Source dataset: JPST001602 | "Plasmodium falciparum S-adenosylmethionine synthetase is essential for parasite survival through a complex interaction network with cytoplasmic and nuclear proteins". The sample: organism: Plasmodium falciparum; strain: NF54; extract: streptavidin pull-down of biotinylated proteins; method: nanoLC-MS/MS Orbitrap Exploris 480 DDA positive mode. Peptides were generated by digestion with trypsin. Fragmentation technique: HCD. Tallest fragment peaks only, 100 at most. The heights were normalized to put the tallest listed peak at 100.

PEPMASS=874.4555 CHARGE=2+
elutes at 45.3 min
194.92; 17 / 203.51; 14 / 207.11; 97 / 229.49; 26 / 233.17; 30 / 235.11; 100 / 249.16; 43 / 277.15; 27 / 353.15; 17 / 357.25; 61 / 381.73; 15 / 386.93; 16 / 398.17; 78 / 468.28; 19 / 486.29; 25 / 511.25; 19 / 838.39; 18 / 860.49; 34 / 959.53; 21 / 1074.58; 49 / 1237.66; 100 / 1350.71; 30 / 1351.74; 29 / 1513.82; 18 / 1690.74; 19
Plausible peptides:
  SFYLYDVFNIEPIK	0.99
Formula: C86H122N16O23
Calculated mass: 1746.8869 Da
Intensity explained: 76%
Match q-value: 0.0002
Observed mass: 1746.896 Da
Marked peaks: a2 207.11, b2 235.11, int YL-CO 249.16, int YL 277.15, y3 357.25, b3 398.17, y4-H2O 468.28, y4 486.29, b4 511.25, y7 860.49, y9 1074.58, y10 1237.66, y11 1350.71, y12 1513.82